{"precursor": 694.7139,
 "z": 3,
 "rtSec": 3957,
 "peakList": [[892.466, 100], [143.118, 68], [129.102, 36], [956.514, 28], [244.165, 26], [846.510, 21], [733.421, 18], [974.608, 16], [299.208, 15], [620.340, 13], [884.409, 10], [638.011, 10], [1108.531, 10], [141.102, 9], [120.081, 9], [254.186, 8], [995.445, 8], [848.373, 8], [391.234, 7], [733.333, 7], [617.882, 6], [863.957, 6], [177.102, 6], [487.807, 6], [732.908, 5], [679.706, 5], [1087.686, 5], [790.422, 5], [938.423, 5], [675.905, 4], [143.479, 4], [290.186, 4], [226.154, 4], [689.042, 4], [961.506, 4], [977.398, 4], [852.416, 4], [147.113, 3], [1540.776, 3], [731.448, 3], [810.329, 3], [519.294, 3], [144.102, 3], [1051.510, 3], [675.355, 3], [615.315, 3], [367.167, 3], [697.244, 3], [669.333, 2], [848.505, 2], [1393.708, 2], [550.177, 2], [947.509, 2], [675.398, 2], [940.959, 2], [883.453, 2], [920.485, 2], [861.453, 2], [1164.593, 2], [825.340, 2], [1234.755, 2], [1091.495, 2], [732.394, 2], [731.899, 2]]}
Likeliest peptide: [Carbamidomethyl]-IKGFDDDFIKLLTQFPK
Confidence in the match: tentative
Other possibilities: IK[Carbamidomethyl]GFDDDFIKLLTQFPK [speculative]
These differ only in where the modification sits.
Labelled peaks for the leading candidate: y15(2+) (892.47) | a1 (143.12) | y1-18 (129.10) | y16(2+) (956.51) | y2 (244.17) | y7 (846.51) | y6 (733.42) | y8 (974.61) | b2 (299.21) | y5 (620.34) | y16(3+) (638.01) | b9 (1108.53) | b2-18(2+) (141.10) | imm(F) (120.08) | b8 (995.45) | b7 (848.37) | y3 (391.23) | y10(2+) (617.88) | y14(2+) (863.96) | y8(2+) (487.81) | y12(2+) (732.91) | y9 (1087.69) | y13(2+) (790.42) | y2-18 (226.15) | precursor-17(3+) (689.04) | y1 (147.11) | y4 (519.29) | b11(2+) (675.36) | y16-18(2+) (947.51) | y11(2+) (675.40) | y15-18(2+) (883.45) | y10 (1234.76) | b9-17 (1091.50) | b12(2+) isotope (732.39) | b12(2+) (731.90)

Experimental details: Organism(s): Caenorhabditis elegans. Experimental condition: treatment: BS3 cross-linking; dose: 0.5 mM BS3; extract: in-gel trypsin digest of cross-linked bands. Proteolysis was carried out with trypsin. Tandem mass spectra were obtained on Orbitrap Ascend.